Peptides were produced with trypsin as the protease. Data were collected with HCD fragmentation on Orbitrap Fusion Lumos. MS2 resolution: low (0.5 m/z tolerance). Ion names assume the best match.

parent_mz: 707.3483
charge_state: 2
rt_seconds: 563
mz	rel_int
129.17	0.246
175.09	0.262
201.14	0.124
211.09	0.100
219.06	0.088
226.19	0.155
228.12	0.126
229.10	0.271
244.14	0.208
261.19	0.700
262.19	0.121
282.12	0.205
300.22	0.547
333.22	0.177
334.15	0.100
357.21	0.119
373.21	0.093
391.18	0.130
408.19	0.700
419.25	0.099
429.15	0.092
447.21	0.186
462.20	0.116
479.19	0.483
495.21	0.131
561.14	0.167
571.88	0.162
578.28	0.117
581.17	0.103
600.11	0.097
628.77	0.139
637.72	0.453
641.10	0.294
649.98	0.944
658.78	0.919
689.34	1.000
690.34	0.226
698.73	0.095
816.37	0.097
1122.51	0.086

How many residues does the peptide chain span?
Its length is 12 residues.

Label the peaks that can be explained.
175.09 y1
211.09 b2-NH3
228.12 b2
357.21 b3
373.21 y6^2
581.17 b5-NH3
816.37 y7

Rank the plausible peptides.
1. VQELQASM[Oxidation]AQHR	98%

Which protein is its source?
Pleckstrin homology-like domain family B member 3 (PHLDB3, Q6NSJ2, Homo sapiens), residues 264 to 275.

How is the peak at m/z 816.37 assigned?
The ion at m/z 816.37 is y7, corresponding to the last 7 residues (ASMAQHR), charge 1+.